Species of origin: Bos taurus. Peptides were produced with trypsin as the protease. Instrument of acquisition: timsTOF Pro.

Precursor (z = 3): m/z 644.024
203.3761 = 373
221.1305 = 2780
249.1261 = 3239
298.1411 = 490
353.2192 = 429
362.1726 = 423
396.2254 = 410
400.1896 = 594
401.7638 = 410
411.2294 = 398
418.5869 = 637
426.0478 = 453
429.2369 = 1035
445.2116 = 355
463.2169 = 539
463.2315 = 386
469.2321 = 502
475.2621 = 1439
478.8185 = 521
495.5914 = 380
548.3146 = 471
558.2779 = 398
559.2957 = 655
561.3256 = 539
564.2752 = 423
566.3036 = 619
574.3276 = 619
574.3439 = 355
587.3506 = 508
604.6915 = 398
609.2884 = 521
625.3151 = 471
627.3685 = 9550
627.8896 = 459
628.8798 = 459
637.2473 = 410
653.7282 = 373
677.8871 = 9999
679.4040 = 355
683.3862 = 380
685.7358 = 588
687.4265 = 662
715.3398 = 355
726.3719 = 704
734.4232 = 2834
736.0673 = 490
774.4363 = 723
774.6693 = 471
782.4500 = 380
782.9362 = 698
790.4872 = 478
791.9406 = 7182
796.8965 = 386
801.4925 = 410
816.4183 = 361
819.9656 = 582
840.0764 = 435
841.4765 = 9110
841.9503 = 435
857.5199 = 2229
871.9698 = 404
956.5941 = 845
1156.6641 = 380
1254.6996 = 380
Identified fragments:
677.8871 → y13^2+
627.3685 → y12^2+
841.4765 → y16^2+
791.9406 → y15^2+
249.1261 → b2
734.4232 → y14^2+
221.1305 → a2
857.5199 → y8
475.2621 → y4
429.2369 → int. VN(+0.98)IT
956.5941 → y9
782.9362 → y15-18^2+
574.3276 → y5
463.2169 → b4
298.1411 → int. PAE
362.1726 → int. FVN(+0.98)
1156.6641 → y11
445.2116 → b4-18
Matches:
1. TFVN(+0.98)ITPAEVGILVGKDR [confident]
Mods: deamidation on N4 | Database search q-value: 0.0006 | Measured neutral mass: 1929.050 Da | Residues the ladder does not order: T1-F2, A8-E9, G11-L13, G15-R18